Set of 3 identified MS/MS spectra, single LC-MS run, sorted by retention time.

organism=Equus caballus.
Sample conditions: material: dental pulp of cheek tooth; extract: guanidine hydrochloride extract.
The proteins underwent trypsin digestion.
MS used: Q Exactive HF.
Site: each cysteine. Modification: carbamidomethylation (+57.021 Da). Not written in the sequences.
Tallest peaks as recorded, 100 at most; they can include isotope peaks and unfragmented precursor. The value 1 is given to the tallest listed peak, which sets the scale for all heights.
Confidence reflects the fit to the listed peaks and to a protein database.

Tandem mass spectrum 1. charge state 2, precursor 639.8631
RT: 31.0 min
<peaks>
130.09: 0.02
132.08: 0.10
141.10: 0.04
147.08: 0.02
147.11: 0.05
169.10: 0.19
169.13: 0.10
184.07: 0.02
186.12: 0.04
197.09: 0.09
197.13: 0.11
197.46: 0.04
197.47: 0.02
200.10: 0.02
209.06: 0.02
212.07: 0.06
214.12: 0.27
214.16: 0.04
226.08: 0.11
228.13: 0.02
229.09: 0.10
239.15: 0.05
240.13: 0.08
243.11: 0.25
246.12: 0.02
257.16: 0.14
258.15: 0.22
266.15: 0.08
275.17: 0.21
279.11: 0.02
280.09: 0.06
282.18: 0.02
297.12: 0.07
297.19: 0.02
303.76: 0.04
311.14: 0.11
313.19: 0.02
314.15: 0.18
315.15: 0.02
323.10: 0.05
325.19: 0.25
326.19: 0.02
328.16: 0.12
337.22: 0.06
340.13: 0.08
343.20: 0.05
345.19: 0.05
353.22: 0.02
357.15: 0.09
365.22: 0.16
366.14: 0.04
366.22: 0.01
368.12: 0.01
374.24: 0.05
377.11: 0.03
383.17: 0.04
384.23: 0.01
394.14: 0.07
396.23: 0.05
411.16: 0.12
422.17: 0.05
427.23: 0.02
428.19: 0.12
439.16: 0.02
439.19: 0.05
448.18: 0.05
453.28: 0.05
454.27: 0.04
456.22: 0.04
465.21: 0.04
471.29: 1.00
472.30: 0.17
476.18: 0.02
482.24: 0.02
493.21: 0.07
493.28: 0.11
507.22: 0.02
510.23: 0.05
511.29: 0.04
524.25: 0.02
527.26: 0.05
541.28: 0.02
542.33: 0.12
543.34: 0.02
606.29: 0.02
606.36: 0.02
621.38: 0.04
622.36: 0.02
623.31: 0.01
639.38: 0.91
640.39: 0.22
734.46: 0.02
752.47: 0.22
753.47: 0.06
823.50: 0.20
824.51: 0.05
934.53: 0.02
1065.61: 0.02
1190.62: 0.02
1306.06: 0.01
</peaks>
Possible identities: {"VNNQALPAPVQK": "very high, 99%"}
Formula: C56H95N17O17
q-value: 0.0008
Annotation:
y1 +K: 147.11
y2 +Q: 275.17
y3 +V: 374.24
y4 +P: 471.29
y5 +A: 542.33
y7 +LP: 752.47
y8 +A: 823.50
y10 +NQ: 1065.61
b2 +VN: 214.12
b3 +N: 328.16
b4 +Q: 456.22
b5 +A: 527.26
y1-NH3: 130.09
y2-H2O: 257.16
y2-NH3: 258.15
y4-H2O: 453.28
y4-NH3: 454.27
y6-NH3: 622.36
y9-NH3: 934.53
b2-NH3: 197.09
b3-NH3: 311.14
b4-NH3: 439.19
b5-NH3: 510.23
b6-NH3: 623.31
a2: 186.12
int. PA-CO: 141.10
int. PA: 169.10
int. PV-CO: 169.13
int. PV: 197.13
int. QA: 200.10
int. VQ: 228.13
int. NN: 229.09
int. NQ: 243.11
int. PAP: 266.15
int. ALP: 282.18
int. QAL: 313.19
int. NQA: 314.15
int. PVQ: 325.19
int. ALPA: 353.22
int. NNQ: 357.15
int. PAPV: 365.22
int. APVQ: 396.23
int. NQAL: 427.23
int. NNQA: 428.19
int. PAPVQ: 493.28
int. NQA isotope: 315.15
int. PVQ isotope: 326.19
int. PAPV isotope: 366.22
y4 isotope: 472.30
y5 isotope: 543.34
y7 isotope: 753.47
y8 isotope: 824.51

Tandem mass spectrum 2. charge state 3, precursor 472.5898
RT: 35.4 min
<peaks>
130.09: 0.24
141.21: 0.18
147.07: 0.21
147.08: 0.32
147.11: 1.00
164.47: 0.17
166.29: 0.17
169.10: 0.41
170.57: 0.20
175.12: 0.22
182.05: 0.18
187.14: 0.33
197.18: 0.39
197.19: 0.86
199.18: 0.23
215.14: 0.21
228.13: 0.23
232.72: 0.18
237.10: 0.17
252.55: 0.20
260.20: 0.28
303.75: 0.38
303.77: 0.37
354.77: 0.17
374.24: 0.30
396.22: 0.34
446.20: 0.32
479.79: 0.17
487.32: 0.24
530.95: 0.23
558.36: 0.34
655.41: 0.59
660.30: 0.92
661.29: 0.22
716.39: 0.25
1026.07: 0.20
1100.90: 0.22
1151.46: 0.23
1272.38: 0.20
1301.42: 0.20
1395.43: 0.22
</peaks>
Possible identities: {"SSDRVDTPALNLK": "very high, 99%"}
Formula: C59H102N18O22
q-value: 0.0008
Taxon: Equus caballus
Annotation:
y1 +K: 147.11
y2 +L: 260.20
y3 +N: 374.24
y4 +L: 487.32
y5 +A: 558.36
y6 +P: 655.41
b4: 446.20
b6 +VD: 660.30
y1-NH3: 130.09
a2: 147.08
int. PALN: 396.22
b6 isotope: 661.29

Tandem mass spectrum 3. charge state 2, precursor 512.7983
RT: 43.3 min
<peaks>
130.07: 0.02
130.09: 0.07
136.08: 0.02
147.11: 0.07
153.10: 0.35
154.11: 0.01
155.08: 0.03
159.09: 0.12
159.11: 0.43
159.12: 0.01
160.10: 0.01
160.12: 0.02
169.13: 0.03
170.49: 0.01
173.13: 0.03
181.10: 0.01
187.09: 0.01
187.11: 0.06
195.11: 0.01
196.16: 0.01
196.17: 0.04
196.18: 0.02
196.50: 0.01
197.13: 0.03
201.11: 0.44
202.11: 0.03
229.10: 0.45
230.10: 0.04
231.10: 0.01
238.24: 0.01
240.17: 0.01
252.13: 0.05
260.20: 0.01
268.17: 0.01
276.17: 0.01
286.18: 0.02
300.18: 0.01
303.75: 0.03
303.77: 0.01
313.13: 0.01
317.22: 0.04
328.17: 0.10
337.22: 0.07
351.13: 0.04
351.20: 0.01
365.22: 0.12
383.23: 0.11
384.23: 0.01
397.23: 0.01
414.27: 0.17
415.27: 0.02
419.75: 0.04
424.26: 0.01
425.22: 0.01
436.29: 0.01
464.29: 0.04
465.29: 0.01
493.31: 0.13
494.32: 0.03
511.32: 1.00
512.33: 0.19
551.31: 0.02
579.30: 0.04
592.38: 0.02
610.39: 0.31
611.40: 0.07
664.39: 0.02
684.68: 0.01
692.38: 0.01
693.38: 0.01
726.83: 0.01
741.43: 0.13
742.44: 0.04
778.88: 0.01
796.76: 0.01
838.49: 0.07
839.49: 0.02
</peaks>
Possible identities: {"SVPMVPPGIK": "very high, 99%"}
Formula: C47H81N11O12S
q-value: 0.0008
Annotation:
y1 +K: 147.11
y2 +I: 260.20
y3 +G: 317.22
y4 +P: 414.27
y6 +VP: 610.39
y7 +M: 741.43
y8 +P: 838.49
y8^2: 419.75
b2 +SV: 187.11
y1-NH3: 130.09
a2: 159.11
int. PPG: 252.13
int. PGI: 268.17
int. VPM: 328.17
int. VPPG: 351.20
int. PPGI: 365.22
int. PMVP: 425.22
int. PMVPPG: 579.30
a2 isotope: 160.12
y4 isotope: 415.27
y6 isotope: 611.40
y7 isotope: 742.44
y8 isotope: 839.49